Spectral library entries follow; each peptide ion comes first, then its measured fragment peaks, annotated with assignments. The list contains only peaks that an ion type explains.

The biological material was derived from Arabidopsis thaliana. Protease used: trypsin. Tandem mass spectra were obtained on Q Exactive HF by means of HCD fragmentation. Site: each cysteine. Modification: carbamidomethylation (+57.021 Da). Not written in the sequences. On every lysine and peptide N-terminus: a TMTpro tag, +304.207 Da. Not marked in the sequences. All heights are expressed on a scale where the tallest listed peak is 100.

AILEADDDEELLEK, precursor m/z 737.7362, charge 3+
(102.055 26) "immonium E"
(187.072 7) "int AD"
(203.067 7) "int DD-28"
(215.139 8) "int LE-28"
(217.082 5) "int DE-28"
(231.061 16) "int DD"
(241.082 11) "int EE-18"
(243.134 11) "int LE"
(245.077 15) "int DE"
(259.093 17) "int EE"
(305.214 15) "tag ion"
(346.088 19) "int DDD"
(356.109 5) "int DEE-18"
(360.104 7) "int DDE"
(374.119 6) "int DEE"
(376.252 32) "b1"
(417.125 13) "int ADDD"
(451.320 100) "y1"
(461.338 8) "a2"
(475.131 7) "int DDDE"
(489.336 53) "b2"
(562.353 13) "y2-18"
(580.363 78) "y2"
(602.420 47) "b3"
(693.447 44) "y3"
(731.463 73) "b4"
(802.500 42) "b5"
(806.531 15) "y4"
(917.526 29) "b6"
(1032.552 9) "b7"
(1147.579 14) "b8"
(1276.625 5) "b9"
(1405.669 9) "b10"
How sure: very strong, 99%